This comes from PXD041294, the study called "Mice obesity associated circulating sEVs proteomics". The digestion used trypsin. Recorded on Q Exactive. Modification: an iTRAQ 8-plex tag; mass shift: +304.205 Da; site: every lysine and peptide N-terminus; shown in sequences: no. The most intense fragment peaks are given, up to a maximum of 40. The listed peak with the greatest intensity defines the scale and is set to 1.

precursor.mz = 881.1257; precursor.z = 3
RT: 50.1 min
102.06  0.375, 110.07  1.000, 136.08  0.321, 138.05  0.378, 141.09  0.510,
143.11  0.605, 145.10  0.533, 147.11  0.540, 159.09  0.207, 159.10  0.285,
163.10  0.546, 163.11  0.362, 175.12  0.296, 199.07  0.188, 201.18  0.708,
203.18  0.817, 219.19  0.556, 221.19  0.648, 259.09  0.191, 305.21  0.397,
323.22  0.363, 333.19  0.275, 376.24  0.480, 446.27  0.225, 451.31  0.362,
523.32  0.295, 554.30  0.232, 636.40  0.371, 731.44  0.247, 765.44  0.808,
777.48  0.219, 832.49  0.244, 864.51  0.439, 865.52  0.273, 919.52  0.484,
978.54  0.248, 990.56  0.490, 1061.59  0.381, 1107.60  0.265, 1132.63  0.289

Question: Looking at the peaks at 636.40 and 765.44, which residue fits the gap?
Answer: For a gap of 129.04, the match is glutamate (E), with residue mass 129.04.

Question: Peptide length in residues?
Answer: The peptide has 23 residues.

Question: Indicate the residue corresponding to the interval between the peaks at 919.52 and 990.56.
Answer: Taking the difference yields 71.04, in agreement with alanine (A), residue mass 71.04.

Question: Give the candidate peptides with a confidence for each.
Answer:
1. AFLEVNEEGSEAAASTSVVITGR | high

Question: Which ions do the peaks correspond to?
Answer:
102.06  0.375 imm(E), 110.07  1.000 unassigned, 136.08  0.321 unassigned, 138.05  0.378 unassigned, 141.09  0.510 unassigned,
143.11  0.605 unassigned, 145.10  0.533 unassigned, 147.11  0.540 unassigned, 159.09  0.207 unassigned, 159.10  0.285 unassigned,
163.10  0.546 unassigned, 163.11  0.362 unassigned, 175.12  0.296 y1, 199.07  0.188 unassigned, 201.18  0.708 unassigned,
203.18  0.817 unassigned, 219.19  0.556 unassigned, 221.19  0.648 unassigned, 259.09  0.191 unassigned, 305.21  0.397 tag ion,
323.22  0.363 unassigned, 333.19  0.275 y3, 376.24  0.480 b1, 446.27  0.225 y4, 451.31  0.362 unassigned,
523.32  0.295 b2, 554.30  0.232 unassigned, 636.40  0.371 b3, 731.44  0.247 y7, 765.44  0.808 b4,
777.48  0.219 unassigned, 832.49  0.244 y8, 864.51  0.439 b5, 865.52  0.273 unassigned, 919.52  0.484 y9,
978.54  0.248 b6, 990.56  0.490 y10, 1061.59  0.381 y11, 1107.60  0.265 b7, 1132.63  0.289 y12